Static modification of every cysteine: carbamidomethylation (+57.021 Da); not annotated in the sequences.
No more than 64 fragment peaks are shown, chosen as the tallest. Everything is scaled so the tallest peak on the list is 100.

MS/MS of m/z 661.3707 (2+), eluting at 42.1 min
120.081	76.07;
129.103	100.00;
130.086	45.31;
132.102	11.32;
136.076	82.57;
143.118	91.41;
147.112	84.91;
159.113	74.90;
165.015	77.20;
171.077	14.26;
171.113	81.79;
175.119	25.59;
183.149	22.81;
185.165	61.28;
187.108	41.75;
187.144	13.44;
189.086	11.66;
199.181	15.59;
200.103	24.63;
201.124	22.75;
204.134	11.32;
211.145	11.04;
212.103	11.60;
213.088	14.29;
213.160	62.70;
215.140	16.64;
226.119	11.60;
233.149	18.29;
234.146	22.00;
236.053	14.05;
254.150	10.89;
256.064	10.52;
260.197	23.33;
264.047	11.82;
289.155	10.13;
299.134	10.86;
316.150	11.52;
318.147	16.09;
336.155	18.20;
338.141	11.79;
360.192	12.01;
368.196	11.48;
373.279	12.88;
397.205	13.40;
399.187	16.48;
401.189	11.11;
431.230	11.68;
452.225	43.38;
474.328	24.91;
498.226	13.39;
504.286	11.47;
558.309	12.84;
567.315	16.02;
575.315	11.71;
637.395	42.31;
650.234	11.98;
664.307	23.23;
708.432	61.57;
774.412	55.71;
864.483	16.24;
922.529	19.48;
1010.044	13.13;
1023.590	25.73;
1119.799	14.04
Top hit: VAQTDVAYTLIK - firm, 99%
Precursor mass error: -1.6 ppm
Bonds covered: 9 of 11
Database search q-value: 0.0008
Measured neutral mass: 1320.727 Da
Annotated peaks:
  129.103 y1-H2O
  130.086 y1-NH3
  136.076 immonium Y
  143.118 a2
  147.112 y1
  171.113 b2
  260.197 y2
  316.150 internal TDV
  318.147 internal AYT-H2O
  336.155 internal AYT
  373.279 y3
  474.328 y4
  498.226 b5-NH3
  567.315 y10-H2O++
  637.395 y5
  708.432 y6
  922.529 y8
  1023.590 y9

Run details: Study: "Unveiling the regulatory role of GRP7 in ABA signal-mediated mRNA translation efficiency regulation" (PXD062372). The sample analysed here came from Arabidopsis thaliana. Anti-FLAG immunoprecipitation from three-day-old seedlings; elution in SDS buffer, Coomassie gel, in-gel DTT reduction, iodoacetamide alkylation, trypsin digestion, acetonitrile peptide extraction; nanoLC-MS/MS on Q Exactive. Recorded for this sample: material: seedlings, 3 days old; strain: Col-0; genotype: pACTIN2::FLAG-eL18y transgenic; extract: anti-FLAG immunoprecipitate; method: in-gel digest, nanoLC-MS/MS Q Exactive. The protease used was trypsin. Which fragmentation method? HCD.